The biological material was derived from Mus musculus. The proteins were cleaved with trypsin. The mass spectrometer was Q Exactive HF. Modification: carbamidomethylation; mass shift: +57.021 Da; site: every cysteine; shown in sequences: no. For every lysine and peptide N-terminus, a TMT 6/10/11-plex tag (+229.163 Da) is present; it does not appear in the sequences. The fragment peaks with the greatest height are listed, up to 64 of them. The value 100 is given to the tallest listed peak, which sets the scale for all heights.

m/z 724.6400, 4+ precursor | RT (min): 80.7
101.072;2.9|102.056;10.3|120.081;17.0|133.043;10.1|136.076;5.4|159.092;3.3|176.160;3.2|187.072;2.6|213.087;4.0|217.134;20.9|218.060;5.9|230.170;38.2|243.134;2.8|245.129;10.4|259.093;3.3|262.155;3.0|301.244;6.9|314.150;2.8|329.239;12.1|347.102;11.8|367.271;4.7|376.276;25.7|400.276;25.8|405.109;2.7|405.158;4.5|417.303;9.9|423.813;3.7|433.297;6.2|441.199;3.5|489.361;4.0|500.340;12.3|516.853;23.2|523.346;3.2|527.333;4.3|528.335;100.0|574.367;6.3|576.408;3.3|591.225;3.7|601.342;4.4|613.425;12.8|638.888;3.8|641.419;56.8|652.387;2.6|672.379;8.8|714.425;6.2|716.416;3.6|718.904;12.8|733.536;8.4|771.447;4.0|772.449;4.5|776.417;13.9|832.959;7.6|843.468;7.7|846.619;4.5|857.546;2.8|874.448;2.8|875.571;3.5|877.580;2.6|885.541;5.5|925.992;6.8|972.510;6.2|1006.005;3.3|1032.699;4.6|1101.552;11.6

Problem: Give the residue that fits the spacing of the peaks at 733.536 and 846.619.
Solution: gap=113.083; residue=leucine or isoleucine (L/I); residue mass=113.084

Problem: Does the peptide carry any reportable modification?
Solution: The answer is no.

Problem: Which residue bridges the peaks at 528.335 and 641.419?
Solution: The spacing comes out at 113.084. That corresponds to leucine or isoleucine (L/I), residue mass 113.084.

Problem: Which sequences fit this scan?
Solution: VAQIPFCGEIDCEDWIKK
Assignment confidence: 0.99

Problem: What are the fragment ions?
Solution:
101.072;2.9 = immonium Q|102.056;10.3 = immonium E|120.081;17.0 = immonium F|133.043;10.1 = immonium C(cam)|136.076;5.4 = ?|159.092;3.3 = immonium W|176.160;3.2 = ?|187.072;2.6 = int(GE)|213.087;4.0 = ?|217.134;20.9 = int(PF-CO)|218.060;5.9 = int(CG)|230.170;38.2 = whole tag|243.134;2.8 = int(EI)|245.129;10.4 = int(PF)|259.093;3.3 = ?|262.155;3.0 = ?|301.244;6.9 = a1|314.150;2.8 = ?|329.239;12.1 = b1|347.102;11.8 = int(CGE)|367.271;4.7 = y2²⁺|376.276;25.7 = y1|400.276;25.8 = b2|405.109;2.7 = int(DCE)|405.158;4.5 = int(PFC)|417.303;9.9 = ?|423.813;3.7 = y3²⁺|433.297;6.2 = ?|441.199;3.5 = ?|489.361;4.0 = ?|500.340;12.3 = a3|516.853;23.2 = y4²⁺|523.346;3.2 = ?|527.333;4.3 = ?|528.335;100.0 = b3|574.367;6.3 = y5²⁺|576.408;3.3 = ?|591.225;3.7 = int(PFCGE)|601.342;4.4 = ?|613.425;12.8 = a4|638.888;3.8 = y6²⁺|641.419;56.8 = b4|652.387;2.6 = ?|672.379;8.8 = ?|714.425;6.2 = ?|716.416;3.6 = ?|718.904;12.8 = y7²⁺|733.536;8.4 = y2|771.447;4.0 = ?|772.449;4.5 = ?|776.417;13.9 = y8²⁺|832.959;7.6 = y9²⁺|843.468;7.7 = ?|846.619;4.5 = y3|857.546;2.8 = a6|874.448;2.8 = ?|875.571;3.5 = ?|877.580;2.6 = ?|885.541;5.5 = b6|925.992;6.8 = y11²⁺|972.510;6.2 = ?|1006.005;3.3 = y12²⁺|1032.699;4.6 = y4|1101.552;11.6 = ?

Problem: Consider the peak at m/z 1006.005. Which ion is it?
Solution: The peak at m/z 1006.005 comes from y12²⁺, that is, the last 12 residues (CGEIDCEDWIKK), charge 2+.

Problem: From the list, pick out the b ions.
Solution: b1, b2, b3, b4 and b6.

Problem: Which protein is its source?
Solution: Bifunctional glutamate/proline--tRNA ligase (Eprs1, Q8CGC7), residues 1442 to 1459.